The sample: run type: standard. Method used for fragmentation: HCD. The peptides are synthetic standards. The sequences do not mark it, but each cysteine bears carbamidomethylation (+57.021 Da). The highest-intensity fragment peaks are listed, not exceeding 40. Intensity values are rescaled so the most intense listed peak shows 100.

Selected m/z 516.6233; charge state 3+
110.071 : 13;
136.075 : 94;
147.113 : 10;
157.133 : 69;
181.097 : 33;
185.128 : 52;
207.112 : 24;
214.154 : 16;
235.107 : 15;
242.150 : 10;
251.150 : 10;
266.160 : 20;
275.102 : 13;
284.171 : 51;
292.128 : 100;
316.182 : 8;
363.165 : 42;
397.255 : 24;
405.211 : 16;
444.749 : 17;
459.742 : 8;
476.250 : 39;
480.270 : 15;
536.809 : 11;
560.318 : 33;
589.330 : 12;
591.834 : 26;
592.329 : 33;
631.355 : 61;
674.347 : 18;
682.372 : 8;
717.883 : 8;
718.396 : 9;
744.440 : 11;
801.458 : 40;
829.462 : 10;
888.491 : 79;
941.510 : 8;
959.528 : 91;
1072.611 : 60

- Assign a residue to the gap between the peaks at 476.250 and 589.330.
  Subtraction gives 113.080, which matches the residue mass of leucine or isoleucine (L/I) (113.084).

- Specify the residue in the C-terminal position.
  Lysine (K)

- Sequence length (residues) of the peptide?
  It contains 14 residues.

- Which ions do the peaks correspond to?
  110.071	H immonium
136.075	Y immonium
147.113	y_1
157.133	a_2
185.128	b_2
207.112	int. AY-CO
214.154	int. QI-CO
235.107	int. AY
242.150	int. QI
251.150	int. LH
266.160	y_2-H2O
284.171	y_2
292.128	int. YQ
316.182	y_5²⁺
363.165	int. AYQ
397.255	y_3
405.211	int. YQI
444.749	y_8²⁺
476.250	b_4
480.270	y_9²⁺
536.809	y_10²⁺
560.318	y_4
589.330	b_5
591.834	y_11-H2O²⁺
592.329	y_11-NH3²⁺
631.355	y_5
682.372	y_12²⁺
717.883	y_13²⁺
744.440	y_6
801.458	y_7
888.491	y_8
941.510	y_9-H2O
959.528	y_9
1072.611	y_10

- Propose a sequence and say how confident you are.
  IAYQIASGLAYLHK (99%)